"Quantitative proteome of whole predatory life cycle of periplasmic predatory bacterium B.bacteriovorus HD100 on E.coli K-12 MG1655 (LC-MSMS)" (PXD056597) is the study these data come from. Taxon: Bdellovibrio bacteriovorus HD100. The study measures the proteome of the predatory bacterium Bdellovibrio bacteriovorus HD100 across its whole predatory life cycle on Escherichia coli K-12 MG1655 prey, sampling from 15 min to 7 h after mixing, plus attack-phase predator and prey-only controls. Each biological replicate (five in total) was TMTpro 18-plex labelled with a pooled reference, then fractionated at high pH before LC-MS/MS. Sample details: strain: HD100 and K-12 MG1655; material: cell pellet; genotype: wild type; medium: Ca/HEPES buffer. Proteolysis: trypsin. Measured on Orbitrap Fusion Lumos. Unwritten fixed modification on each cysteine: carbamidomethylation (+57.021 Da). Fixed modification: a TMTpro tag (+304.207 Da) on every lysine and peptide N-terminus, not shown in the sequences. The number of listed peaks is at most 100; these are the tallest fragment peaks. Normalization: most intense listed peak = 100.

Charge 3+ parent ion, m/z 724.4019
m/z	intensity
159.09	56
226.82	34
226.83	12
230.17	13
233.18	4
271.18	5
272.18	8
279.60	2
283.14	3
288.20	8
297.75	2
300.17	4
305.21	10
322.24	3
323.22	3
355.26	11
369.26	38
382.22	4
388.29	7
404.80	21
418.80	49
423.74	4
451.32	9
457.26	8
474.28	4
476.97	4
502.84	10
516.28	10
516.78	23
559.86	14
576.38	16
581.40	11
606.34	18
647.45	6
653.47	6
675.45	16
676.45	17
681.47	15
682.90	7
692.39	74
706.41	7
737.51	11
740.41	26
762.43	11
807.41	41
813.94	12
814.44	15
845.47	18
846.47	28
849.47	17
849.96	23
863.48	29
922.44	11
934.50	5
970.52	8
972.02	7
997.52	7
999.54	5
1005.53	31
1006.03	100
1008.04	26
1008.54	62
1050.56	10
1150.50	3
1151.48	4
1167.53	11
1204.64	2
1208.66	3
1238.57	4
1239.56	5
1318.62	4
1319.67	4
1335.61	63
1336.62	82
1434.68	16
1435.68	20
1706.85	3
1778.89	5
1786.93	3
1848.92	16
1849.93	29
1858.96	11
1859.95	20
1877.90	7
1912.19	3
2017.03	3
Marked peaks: y2+ +LR = 288.20, y3+ +W = 474.28, y5+ +FA = 692.39, y6+ +D = 807.41, y7+ +D = 922.44, y9+ +NM = 1167.53, y10+ +A = 1238.57, y11+ +P = 1335.61, y12+ +V = 1434.68, b1+ +K = 737.51, b1++ = 369.26, b2++ +V = 418.80, b4++ +PA = 502.84, b5++ +N = 559.86, b7++ +MD = 682.90, b8++ +D = 740.41, b9++ +F = 813.94, b10++ +A = 849.47, y2-NH3+ = 271.18, y3-NH3+ = 457.26, y9-NH3+ = 1150.50, int(PAN) = 283.14, immonium W = 159.09, cleaved tag = 305.21, b9++ isotope = 814.44, b10++ isotope = 849.96, y11+ isotope = 1336.62, y12+ isotope = 1435.68
Best candidate: KVPANMDDFAWLR (0.99)
Mods: only the fixed ones | Calculated monoisotopic mass: 2170.1854 Da | Explained intensity: 46% | Bond coverage: 11 of 12 | From protein: Signal peptidase I (lepB, Q6MPK1) | Species: Bdellovibrio bacteriovorus